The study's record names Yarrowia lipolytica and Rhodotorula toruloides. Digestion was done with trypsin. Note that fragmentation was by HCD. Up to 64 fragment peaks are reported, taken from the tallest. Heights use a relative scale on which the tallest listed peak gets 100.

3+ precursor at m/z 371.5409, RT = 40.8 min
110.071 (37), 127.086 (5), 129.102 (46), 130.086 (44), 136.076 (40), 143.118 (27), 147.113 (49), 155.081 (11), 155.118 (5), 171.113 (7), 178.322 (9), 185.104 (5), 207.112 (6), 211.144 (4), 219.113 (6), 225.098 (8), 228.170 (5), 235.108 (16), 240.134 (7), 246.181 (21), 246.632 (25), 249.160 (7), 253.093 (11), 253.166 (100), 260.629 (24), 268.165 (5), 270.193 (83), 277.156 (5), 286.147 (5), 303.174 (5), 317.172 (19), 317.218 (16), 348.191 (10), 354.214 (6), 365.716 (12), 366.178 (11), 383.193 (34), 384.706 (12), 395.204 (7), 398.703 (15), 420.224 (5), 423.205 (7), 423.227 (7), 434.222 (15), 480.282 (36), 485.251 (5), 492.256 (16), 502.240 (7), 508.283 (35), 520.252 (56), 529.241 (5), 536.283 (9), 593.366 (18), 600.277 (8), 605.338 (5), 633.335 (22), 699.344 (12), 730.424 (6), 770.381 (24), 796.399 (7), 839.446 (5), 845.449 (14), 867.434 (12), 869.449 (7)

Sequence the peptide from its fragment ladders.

The precursor m/z of 371.5409 at charge 3+ translates to a neutral mass of 1111.601 Da.

Here is the y series, read from the C-terminus and starting from water plus a proton (19.018):
y1 147.113: +128.095 = K
y2 246.181: +99.068 = V
y3 317.218: +71.037 = A
y4 480.282: +163.064 = Y
y5 593.366: +113.084 = L/I
y6 730.424: +137.058 = H
y7 845.449: +115.025 = D
Last y ion to whole peptide (MH+): 267.16 = an unread stretch

Reading from the N-terminal end, the b series starts at a proton (1.007):
b2 155.081: +154.074 = perhaps G + P (order unknown)
b3 268.165: +113.084 = L/I
b4 383.193: +115.028 = D
b5 520.252: +137.059 = H
b6 633.335: +113.083 = L/I
b7 796.399: +163.064 = Y
b8 867.434: +71.035 = A
Remaining mass between the last b ion and MH+ - H2O: 227.16 = perhaps K + V (order unknown)

What the steps support is [154.074 Da]LDHLYAVK; they leave the rest open. L stands for leucine or isoleucine, which have the same mass.

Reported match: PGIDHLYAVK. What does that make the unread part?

154.074: PG, 154.074 by calculation
Total: 1111.603 Da calculated, 1111.601 Da from the precursor.

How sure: 0.99
Fragment annotation:
* 147.11 = y1
* 246.18 = y2
* 317.22 = y3
* 480.28 = y4
* 593.37 = y5
* 730.42 = y6
* 365.72 = y6^2+
* 845.45 = y7
* 423.23 = y7^2+
* 508.28 = y9^2+
* 155.08 = b2
* 268.17 = b3
* 383.19 = b4
* 520.25 = b5
* 260.63 = b5^2+
* 633.34 = b6
* 317.17 = b6^2+
* 796.40 = b7
* 398.70 = b7^2+
* 867.43 = b8
* 434.22 = b8^2+
* 129.10 = y1-18
* 130.09 = y1-17
* 228.17 = y2-18
* 502.24 = b5-18
* 127.09 = a2
* 492.26 = a5
* 605.34 = a6
* 839.45 = a8
* 143.12 = int. GI-28
* 171.11 = int. GI
* 207.11 = int. YA-28
* 225.10 = int. DH-28
* 235.11 = int. YA
* 249.16 = int. LY-28
* 253.09 = int. DH
* 277.16 = int. LY
* 348.19 = int. LYA
* 366.18 = int. IDH
* 485.25 = int. HLYA
* 529.24 = int. DHLY
* 110.07 = H immonium
* 136.08 = Y immonium